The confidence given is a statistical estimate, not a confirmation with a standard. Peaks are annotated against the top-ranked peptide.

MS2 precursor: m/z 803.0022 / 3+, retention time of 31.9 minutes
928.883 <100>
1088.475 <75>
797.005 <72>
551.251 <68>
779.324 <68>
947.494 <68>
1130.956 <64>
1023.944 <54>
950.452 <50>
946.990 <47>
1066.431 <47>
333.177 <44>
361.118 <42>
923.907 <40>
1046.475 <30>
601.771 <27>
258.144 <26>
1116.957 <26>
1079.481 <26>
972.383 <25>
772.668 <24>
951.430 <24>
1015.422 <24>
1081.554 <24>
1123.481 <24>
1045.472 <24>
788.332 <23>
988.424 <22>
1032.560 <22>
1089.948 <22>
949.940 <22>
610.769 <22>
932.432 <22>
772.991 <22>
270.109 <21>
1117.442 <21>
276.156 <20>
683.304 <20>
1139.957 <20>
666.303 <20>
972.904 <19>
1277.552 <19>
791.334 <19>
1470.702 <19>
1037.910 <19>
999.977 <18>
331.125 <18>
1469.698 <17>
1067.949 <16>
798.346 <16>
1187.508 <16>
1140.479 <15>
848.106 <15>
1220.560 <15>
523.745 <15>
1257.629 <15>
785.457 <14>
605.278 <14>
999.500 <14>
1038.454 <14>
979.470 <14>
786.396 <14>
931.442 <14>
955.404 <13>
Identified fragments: none made
Possible identities: unknown

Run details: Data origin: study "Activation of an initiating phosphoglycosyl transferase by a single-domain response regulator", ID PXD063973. The sample originates from Myxococcus xanthus DK 1622. The sample: strain: DK1622 background; material: cells. The digest was prepared with trypsin. The instrument was Orbitrap Exploris 480, and the fragmentation method was HCD.